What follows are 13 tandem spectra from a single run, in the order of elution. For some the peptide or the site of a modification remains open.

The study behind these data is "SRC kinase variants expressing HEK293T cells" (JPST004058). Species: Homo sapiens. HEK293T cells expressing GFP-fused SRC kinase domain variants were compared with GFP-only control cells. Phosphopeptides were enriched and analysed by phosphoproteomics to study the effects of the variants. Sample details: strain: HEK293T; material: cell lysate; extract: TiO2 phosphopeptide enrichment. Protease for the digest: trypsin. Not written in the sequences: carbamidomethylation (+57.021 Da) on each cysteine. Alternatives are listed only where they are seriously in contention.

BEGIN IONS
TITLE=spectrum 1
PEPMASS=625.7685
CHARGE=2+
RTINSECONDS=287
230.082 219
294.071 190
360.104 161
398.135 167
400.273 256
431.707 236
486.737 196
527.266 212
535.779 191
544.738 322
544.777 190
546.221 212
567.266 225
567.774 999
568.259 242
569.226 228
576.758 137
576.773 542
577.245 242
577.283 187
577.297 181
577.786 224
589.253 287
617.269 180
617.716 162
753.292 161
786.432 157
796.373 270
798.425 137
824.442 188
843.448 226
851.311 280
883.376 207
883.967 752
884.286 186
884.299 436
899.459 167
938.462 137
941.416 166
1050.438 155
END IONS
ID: YM[Oxidation]SGQTS[Phospho]PRK, fairly confident
PTMs: oxidation on M2 and phosphorylation on S7
Bonds covered: 4 of 9
Taxon: Homo sapiens
Annotation: b3 398.135 | y3 400.273 | y4 567.266 | parent-H3PO4++ 576.773 | b7-H3PO4 753.292 | y6 796.373

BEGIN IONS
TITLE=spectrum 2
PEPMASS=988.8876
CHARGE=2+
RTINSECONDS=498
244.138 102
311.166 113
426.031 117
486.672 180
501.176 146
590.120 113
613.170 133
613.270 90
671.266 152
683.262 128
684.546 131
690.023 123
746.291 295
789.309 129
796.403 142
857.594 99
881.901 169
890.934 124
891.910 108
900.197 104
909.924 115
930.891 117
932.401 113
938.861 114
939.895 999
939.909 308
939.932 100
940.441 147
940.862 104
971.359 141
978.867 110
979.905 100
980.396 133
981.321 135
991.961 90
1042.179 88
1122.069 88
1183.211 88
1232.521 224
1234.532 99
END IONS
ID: none found

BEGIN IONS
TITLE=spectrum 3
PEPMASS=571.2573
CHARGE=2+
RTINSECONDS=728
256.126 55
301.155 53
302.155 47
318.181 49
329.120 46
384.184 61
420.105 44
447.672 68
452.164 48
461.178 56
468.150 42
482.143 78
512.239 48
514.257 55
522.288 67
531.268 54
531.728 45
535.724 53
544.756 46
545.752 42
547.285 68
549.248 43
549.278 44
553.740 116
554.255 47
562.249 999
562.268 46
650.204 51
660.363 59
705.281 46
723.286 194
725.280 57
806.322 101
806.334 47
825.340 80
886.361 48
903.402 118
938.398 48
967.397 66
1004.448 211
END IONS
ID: HTY[Phospho]LQTNGK, confident
PTMs: phosphorylation on Y3
Bonds covered: 6 of 8
Taxon: Homo sapiens
Annotation: y3-NH3 301.155 | y3 318.181 | b7-NH3++ 461.178 | b3 482.143 | y5 547.285 | parent-H2O++ 562.249 | y6 660.363 | b5-H2O 705.281 | b5 723.286 | b6-H2O 806.322 | y7-NH3 886.361 | y7 903.402 | y8 1004.448

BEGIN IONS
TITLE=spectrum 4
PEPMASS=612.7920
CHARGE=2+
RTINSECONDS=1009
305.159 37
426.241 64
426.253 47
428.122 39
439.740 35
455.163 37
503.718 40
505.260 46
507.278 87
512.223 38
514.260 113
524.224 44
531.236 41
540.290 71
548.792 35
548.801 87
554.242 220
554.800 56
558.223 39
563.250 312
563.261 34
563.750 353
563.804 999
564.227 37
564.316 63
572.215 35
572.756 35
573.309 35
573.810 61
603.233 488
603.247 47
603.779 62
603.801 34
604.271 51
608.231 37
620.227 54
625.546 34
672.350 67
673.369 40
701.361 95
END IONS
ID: RS[Phospho]SLPVSNER, doubtful; else RSS[Phospho]LPVSNER, doubtful
Annotation, taking the likeliest candidate: b4-H3PO4 426.241 | b4 524.224 | parent-H3PO4++ 563.804 | parent-H2O++ 603.779 | parent-NH3++ 604.271 | y6 701.361

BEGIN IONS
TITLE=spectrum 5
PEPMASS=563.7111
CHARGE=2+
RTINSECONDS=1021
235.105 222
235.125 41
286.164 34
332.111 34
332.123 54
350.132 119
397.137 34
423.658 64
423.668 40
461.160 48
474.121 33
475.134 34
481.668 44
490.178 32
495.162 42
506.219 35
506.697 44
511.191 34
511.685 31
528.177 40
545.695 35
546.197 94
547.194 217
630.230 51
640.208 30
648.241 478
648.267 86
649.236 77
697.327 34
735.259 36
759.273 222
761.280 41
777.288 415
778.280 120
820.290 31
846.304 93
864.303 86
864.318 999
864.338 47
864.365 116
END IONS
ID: DFSETY[Phospho]ER, confident
PTMs: phosphorylation on Y6
Bonds covered: 4 of 7
Annotation: b3-H2O 332.123 | b3 350.132 | y6-H2O++ 423.658 | y3 547.194 | y4-H2O 630.230 | y4 648.241 | y5-H2O 759.273 | y5 777.288 | y6-H2O 846.304 | y6 864.318

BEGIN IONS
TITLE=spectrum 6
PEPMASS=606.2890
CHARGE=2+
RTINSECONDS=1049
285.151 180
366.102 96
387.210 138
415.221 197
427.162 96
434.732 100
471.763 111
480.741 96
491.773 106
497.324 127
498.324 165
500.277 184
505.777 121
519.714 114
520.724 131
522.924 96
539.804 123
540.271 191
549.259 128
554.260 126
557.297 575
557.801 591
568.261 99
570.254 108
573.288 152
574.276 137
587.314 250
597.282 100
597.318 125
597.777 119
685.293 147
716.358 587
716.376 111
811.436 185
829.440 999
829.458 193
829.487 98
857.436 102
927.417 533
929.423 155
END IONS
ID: NGILEDS[Phospho]QKK, confident
PTMs: phosphorylation on S7
Bonds covered: 4 of 9
Taxon: Homo sapiens
Annotation: b3 285.151 | y7-H3PO4++ 415.221 | y8-H3PO4++ 471.763 | y9-H3PO4++ 500.277 | y9-H2O++ 540.271 | y9++ 549.259 | parent-H3PO4++ 557.297 | parent-H3PO4++ iso1 557.801 | y4 570.254 | y5-H3PO4 587.314 | parent-H2O++ 597.282 | parent-NH3++ 597.777 | y5 685.293 | y6-H3PO4 716.358 | y7-H3PO4 829.440 | y7 927.417

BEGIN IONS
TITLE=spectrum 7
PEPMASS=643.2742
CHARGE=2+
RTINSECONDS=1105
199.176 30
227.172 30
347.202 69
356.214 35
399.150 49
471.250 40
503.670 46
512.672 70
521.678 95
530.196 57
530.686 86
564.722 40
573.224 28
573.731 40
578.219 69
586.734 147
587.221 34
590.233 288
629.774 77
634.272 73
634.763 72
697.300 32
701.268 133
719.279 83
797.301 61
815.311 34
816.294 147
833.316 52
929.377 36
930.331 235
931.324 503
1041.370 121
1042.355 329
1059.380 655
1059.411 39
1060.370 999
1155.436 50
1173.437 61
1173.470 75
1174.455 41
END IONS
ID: IIET[Phospho]PPHRY[Phospho], fairly confident
PTMs: phosphorylation on T4 and phosphorylation on Y9
Bonds covered: 3 of 8
Taxon: Homo sapiens
Annotation: b2 227.172 | b3 356.214 | y7-NH3++ 521.678 | y7++ 530.196 | y8-NH3++ 578.219 | y8++ 586.734 | parent-H2O++ 634.272 | parent-NH3++ 634.763 | y6 930.331 | y7-H2O 1041.370 | y7-NH3 1042.355 | y7 1059.380 | y8-NH3 1155.436

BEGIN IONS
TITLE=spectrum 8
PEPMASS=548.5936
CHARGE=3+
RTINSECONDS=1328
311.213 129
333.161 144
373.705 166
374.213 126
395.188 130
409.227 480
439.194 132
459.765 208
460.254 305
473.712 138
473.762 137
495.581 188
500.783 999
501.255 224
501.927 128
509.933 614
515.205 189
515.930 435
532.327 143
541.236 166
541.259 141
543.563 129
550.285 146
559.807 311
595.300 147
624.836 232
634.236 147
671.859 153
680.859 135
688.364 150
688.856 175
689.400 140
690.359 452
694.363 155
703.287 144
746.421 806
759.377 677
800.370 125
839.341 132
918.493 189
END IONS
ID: S[Phospho]TQESLTAGGTDLKR, leaning; else ST[Phospho]QESLTAGGTDLKR, doubtful
Taxon: Homo sapiens
Annotation, taking the likeliest candidate: y7++ 373.705 | y8++ 409.227 | b5-H3PO4 515.205 | parent-H3PO4+++ 515.930 | y11++ 559.807 | y13++ 688.364 | y6 689.400 | y7 746.421 | b8-H3PO4 800.370 | y9 918.493

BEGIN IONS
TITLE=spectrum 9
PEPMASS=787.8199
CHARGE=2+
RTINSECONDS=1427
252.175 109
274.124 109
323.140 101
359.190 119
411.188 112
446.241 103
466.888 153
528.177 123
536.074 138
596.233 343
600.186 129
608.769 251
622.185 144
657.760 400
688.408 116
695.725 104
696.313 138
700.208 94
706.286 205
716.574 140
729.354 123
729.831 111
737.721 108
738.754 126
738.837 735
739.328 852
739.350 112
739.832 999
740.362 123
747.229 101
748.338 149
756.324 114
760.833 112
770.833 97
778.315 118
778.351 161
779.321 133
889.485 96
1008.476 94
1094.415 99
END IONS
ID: YPSFGDASS[Phospho]HPSSR, tentative; else YPSFGDAS[Phospho]SHPSSR, doubtful; else YPS[Phospho]FGDASSHPSSR, doubtful
Annotation, taking the likeliest candidate: y4 446.241 | y12-H3PO4++ 608.769 | y12++ 657.760 | y13++ 706.286 | parent-H3PO4++ 738.837 | y7-H3PO4 739.350

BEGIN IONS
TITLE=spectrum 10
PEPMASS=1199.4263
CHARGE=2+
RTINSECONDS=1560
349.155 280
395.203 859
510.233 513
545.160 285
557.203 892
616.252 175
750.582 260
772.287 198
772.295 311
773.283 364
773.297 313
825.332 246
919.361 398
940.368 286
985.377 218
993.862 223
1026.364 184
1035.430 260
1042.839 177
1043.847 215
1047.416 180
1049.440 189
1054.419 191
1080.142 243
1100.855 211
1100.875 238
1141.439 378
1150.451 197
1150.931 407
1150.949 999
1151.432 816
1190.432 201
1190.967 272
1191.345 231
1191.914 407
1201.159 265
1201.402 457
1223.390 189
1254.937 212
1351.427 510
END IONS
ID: VVDY[Phospho]SQFQES[Phospho]DDADEDYGR, fairly confident
PTMs: phosphorylation on Y4 and phosphorylation on S10
Bonds covered: 9 of 18
Taxon: Homo sapiens
Annotation: y3 395.203 | y4 510.233 | b4 557.203 | b6 772.295 | b6 iso1 773.297 | y7 825.332 | b7 919.361 | y8 940.368 | y16-H3PO4++ 993.862 | y16++ 1042.839 | b8 1047.416 | parent-H3PO4++ 1150.451 | parent-H2O++ 1190.432 | y11 1351.427

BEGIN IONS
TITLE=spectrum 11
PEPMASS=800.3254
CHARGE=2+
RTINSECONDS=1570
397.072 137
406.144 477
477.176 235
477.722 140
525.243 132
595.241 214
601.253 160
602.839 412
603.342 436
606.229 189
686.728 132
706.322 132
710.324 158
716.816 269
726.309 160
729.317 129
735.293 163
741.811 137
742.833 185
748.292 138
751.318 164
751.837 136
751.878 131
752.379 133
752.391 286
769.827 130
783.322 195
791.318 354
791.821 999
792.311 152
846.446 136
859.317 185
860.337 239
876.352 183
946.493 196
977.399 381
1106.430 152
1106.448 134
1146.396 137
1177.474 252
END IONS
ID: QFM[Oxidation]AETQFTS[Phospho]GEK, leaning; else QFM[Oxidation]AETQFT[Phospho]SGEK, doubtful
Taxon: Homo sapiens
Annotation, taking the likeliest candidate: b3-NH3 406.144 | b4-NH3 477.176 | b5-NH3 606.229 | y6 748.292 | parent-H2O++ 791.318 | y7-NH3 859.317 | y7 876.352 | y8 977.399 | y9 1106.448 | y10 1177.474

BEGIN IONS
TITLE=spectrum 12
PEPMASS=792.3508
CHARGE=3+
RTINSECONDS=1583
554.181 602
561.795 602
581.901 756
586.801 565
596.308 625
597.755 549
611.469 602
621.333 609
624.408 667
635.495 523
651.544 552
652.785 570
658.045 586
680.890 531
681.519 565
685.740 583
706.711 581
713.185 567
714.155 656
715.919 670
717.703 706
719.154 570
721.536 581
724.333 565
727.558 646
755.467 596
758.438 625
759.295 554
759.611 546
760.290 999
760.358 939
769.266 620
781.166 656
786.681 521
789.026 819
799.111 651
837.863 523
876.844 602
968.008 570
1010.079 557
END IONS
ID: TDHGAEIVY[Phospho]KSPVVS[Phospho]GDTSPR, doubtful; else TDHGAEIVYKS[Phospho]PVVS[Phospho]GDTSPR, doubtful; else TDHGAEIVYKSPVVS[Phospho]GDTS[Phospho]PR, doubtful; else TDHGAEIVY[Phospho]KSPVVSGDTS[Phospho]PR, doubtful
Annotation, taking the likeliest candidate: b10++ 597.755 | b7 724.333 | parent-NH3+++ 786.681

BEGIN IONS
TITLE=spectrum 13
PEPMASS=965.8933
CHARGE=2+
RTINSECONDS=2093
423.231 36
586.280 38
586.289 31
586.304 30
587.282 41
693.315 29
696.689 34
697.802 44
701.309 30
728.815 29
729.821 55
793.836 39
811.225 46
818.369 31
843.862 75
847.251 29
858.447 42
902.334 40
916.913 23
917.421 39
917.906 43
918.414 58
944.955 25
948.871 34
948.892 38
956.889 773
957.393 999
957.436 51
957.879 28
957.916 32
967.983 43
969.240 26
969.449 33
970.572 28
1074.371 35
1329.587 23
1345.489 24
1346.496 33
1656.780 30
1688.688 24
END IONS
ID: EDTEEY[Phospho]NLRDYFEK, confident
PTMs: phosphorylation on Y6
Bonds covered: 7 of 13
Taxon: Homo sapiens
Annotation: y3 423.231 | y4 586.289 | y5 701.309 | y10++ 728.815 | y12++ 843.862 | b6 847.251 | parent-H3PO4++ 916.913 | parent-H3PO4++ iso1 917.421 | parent-H2O++ 956.889 | parent-NH3++ 957.393 | b8 1074.371 | b10 1345.489 | b10 iso1 1346.496